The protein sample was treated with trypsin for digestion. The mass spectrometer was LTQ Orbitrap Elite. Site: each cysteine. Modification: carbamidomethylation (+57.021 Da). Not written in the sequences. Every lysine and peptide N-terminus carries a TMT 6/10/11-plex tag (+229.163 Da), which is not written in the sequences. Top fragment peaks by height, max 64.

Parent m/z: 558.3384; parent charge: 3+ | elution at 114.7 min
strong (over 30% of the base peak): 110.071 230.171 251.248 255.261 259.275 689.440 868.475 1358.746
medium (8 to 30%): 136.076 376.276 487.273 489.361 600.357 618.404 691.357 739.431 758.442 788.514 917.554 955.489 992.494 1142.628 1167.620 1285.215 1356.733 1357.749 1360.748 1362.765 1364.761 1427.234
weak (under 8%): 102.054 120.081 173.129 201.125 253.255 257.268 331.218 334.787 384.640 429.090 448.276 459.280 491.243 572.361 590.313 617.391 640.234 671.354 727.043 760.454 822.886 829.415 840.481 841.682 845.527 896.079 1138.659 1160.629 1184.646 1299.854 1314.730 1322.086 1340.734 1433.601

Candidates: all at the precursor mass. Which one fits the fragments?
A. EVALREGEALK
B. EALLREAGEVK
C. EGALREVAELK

Answer: C
Matched fragment ions of the b and y series: 4 for A, 1 for B and 10 for C.

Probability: 99%
Explained peaks: y1 (376.276), y2 (489.361), y3 (618.404), y4 (689.440), y5 (788.514), y6 (917.554), y6²⁺ (459.280), b3 (487.273), b4 (600.357), b9 (1184.646), b5-NH3 (739.431), b6-NH3 (868.475), b9-NH3 (1167.620), a1 (331.218), a4 (572.361), Imm-E (102.054), intact tag (230.171)